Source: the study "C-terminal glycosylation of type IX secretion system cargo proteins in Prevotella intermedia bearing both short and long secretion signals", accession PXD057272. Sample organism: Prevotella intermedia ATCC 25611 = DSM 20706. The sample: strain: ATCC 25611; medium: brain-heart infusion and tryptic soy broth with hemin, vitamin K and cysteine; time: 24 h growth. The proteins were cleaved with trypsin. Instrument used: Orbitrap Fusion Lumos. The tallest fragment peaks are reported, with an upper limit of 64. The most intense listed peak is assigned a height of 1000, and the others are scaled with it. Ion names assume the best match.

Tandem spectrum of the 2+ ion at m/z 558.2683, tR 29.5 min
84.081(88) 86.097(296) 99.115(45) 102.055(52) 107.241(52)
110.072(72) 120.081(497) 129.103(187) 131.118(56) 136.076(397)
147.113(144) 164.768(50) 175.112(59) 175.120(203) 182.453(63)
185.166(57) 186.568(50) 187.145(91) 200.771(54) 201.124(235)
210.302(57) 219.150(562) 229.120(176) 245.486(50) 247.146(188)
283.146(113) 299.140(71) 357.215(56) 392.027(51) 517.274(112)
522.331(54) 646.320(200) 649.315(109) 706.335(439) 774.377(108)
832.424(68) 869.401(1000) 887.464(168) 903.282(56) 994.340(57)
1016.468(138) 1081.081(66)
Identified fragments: {"y1": 175.120, "y5": 649.315, "y6": 706.335, "y7": 869.401, "y8": 1016.468, "b2": 247.146, "a2": 219.150, "int(SL)": 201.124, "Imm-L/I": 86.097, "Imm-F": 120.081, "Imm-Y": 136.076}
Hits:
#1 VFYGC(+57.02)NSLR | 0.99
Mods: carbamidomethylation on C5 | Elemental formula: C49H74N14O14S | Precursor mass error: -0.8 ppm | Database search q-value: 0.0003 | Precursor neutral mass: 1114.522 Da